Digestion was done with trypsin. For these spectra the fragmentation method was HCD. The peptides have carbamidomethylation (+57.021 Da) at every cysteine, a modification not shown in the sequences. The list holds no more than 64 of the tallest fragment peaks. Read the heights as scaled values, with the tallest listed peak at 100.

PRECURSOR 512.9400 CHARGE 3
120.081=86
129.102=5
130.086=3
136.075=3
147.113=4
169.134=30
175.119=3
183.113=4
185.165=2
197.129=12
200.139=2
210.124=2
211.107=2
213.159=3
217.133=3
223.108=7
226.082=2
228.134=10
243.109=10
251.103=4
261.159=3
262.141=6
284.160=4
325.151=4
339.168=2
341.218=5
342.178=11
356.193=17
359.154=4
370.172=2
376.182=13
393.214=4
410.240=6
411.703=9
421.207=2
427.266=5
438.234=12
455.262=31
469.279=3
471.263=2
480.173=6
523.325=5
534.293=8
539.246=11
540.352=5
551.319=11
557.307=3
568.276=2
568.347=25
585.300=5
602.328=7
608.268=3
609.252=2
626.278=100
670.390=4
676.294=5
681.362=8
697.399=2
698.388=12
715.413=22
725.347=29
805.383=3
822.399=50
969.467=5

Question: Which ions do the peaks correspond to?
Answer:
  147.113 y1+ +K
  262.141 y2+ +D
  376.182 y3+ +N
  539.246 y4+ +Y
  626.278 y5+ +S
  725.347 y6+ +V
  822.399 y7+ +P
  411.703 y7++
  969.467 y8+ +F
  228.134 b2+ +LN
  356.193 b3+ +Q
  455.262 b4+ +V
  568.347 b5+ +I
  715.413 b6+ +F
  129.102 y1-H2O+
  130.086 y1-NH3+
  359.154 y3-NH3+
  608.268 y5-H2O+
  609.252 y5-NH3+
  210.124 b2-H2O+
  211.107 b2-NH3+
  339.168 b3-NH3+
  438.234 b4-NH3+
  551.319 b5-NH3+
  697.399 b6-H2O+
  698.388 b6-NH3+
  200.139 a2+
  427.266 a4+
  540.352 a5+
  169.134 internal PV-CO
  185.165 internal VI-CO
  197.129 internal PV
  213.159 internal VI
  223.108 internal SY-CO
  243.109 internal NQ
  251.103 internal SY
  261.159 internal IF
  284.160 internal PVS
  341.218 internal QVI
  342.178 internal NQV
  480.173 internal SYND
  676.294 internal PVSYND
  120.081 imm F
  136.075 imm Y

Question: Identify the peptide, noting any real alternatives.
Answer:
* LNQVIFPVSYNDK (99%)

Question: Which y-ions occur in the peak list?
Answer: y1, y2, y3, y4, y5, y6, y7 and y8.

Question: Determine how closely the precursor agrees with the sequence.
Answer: Expected m/z 512.9401; deviation -0.1 ppm.

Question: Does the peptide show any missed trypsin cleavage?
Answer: There are none.

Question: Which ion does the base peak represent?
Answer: You are looking at y5+ at m/z 626.278, which corresponds to the last 5 residues (SYNDK), charge 1+.